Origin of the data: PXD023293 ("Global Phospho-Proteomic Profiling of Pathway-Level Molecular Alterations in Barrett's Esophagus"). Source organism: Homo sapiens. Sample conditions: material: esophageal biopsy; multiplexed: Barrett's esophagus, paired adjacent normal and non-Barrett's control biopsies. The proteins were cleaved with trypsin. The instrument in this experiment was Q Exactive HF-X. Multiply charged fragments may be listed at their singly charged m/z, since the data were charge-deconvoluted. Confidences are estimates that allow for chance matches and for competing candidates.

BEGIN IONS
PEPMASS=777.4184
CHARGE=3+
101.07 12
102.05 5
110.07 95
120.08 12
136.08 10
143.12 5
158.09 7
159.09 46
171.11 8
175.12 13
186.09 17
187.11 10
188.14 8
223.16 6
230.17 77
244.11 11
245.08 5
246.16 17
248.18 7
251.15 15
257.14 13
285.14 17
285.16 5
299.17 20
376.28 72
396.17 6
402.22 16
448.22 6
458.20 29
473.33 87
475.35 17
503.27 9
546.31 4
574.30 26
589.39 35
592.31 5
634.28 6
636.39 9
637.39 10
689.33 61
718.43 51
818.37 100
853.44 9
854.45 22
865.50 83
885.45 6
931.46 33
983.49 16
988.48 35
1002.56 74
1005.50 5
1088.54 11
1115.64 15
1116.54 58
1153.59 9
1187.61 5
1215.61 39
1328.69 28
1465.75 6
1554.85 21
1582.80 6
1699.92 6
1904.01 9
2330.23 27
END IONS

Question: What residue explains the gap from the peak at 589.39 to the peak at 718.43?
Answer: Subtraction gives 129.04, which matches the residue mass of glutamate (E) (129.04).

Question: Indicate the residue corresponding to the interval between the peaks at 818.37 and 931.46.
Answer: It works out to 113.09, which fits leucine or isoleucine (L/I) (residue mass 113.08).

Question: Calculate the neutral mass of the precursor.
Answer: 2329.233 Da, calculated as (m/z − 1.00728) × 3.

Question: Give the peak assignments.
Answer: 376.28 y1 +K(tmt) | 475.35 y2 +V | 589.39 y3 +N | 718.43 y4 +E | 865.50 y5 +F | 1002.56 y6 +H | 1115.64 y7 +L | 402.22 b2 +(tmt)-GD | 503.27 b3 +T | 574.30 b4 +A | 689.33 b5 +N(deam) | 818.37 b6 +E | 931.46 b7 +I | 988.48 b8 +G | 1116.54 b9 +Q | 1215.61 b10 +V | 1328.69 b11 +L | 1465.75 b12 +H | 546.31 a4 | 1088.54 a9 | 1187.61 a10 | 2330.23 p | 143.12 int IG-CO | 158.09 int GQ-CO | 171.11 int IG | 186.09 int GQ | 223.16 int LH-CO | 245.08 int N(deam)E | 251.15 int LH | 257.14 int HF-CO | 285.14 int HF | 285.16 int GQV | 299.17 int IGQ | 101.07 Imm-Q | 102.05 Imm-E | 110.07 Imm-H | 120.08 Imm-F | 230.17 cleaved tag

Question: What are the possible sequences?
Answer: {"(tmt)-GDTAN(deam)EIGQVLHFENVK(tmt)": 0.99}

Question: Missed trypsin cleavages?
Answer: No missed cleavages.